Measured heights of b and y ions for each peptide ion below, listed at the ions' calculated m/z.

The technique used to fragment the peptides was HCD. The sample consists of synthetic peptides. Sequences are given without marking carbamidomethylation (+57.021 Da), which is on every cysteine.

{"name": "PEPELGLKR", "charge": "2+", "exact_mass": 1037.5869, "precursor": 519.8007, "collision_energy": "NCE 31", "mz": [175.119,227.103,303.214,406.753,471.274,473.319,586.404,715.446,812.499,941.541], "ab": [60,430,10,650,20,90,160,70,1000,50], "ann": ["y1","b2","y2","y7²⁺","y8²⁺","y4","y5","y6","y7","y8"]}

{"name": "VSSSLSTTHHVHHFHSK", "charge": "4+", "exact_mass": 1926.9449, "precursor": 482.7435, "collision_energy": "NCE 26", "mz": [147.113,187.108,234.145,328.169,371.204,396.699,446.233,456.562,470.901,485.573,514.762,518.272,523.267,552.278,581.289,583.292,610.299,633.816,655.331,684.339,727.855,784.397,792.390,827.914,871.430,891.458], "ab": [50,240,70,80,50,20,20,20,20,80,50,20,210,350,870,80,1000,120,60,260,860,380,20,390,50,20], "ann": ["y1","b2","y2","y5²⁺","y3","y6²⁺","y7²⁺","y11³⁺","b13³⁺","y12³⁺","y8²⁺","y4","y13³⁺","y14³⁺","y15³⁺","y9²⁺","y16³⁺","y10²⁺","y5","y11²⁺","y12²⁺","y13²⁺","y6","y14²⁺","y15²⁺","y7"]}

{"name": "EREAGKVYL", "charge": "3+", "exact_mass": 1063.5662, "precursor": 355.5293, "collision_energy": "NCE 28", "mz": [132.102,208.100,286.151,295.165,336.177,385.711,394.234,415.194,467.243,486.231,522.329,543.252,579.350,650.387,671.347,770.416], "ab": [1000,22,176,154,22,275,22,385,275,77,55,286,187,33,505,132], "ann": ["y1","b3²⁺","b2","y2","b6²⁺","b7²⁺","y3","b3","b8²⁺","b4","y4","b5","y5","y6","b6","b7"]}

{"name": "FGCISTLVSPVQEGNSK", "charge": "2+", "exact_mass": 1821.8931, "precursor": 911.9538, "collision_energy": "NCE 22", "mz": [147.113,234.145,348.188,365.128,405.209,478.212,534.252,565.244,662.310,666.292,761.379,779.376,809.909,838.420,858.432,878.444,945.464,965.476,1044.532,1157.616,1161.597,1258.664,1289.656,1345.696,1418.698,1458.780,1589.763], "ab": [20,50,10,220,60,100,70,60,70,60,150,170,20,10,440,260,1000,110,540,170,20,140,10,250,10,50,20], "ann": ["y1","y2","y3","b3","y4","b4","y5","b5","y6","b6","y7","b7","y15²⁺","y16²⁺","y8","b8","y9","b9","y10","y11","b11","y12","b12","y13","b13","y14","b15"]}

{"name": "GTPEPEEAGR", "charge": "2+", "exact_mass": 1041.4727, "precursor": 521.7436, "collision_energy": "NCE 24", "mz": [159.076,329.661,385.172,442.709,658.315,787.358,884.411], "ab": [30,60,30,1000,280,20,70], "ann": ["b2","y6²⁺","b4","y8²⁺","y6","y7","y8"]}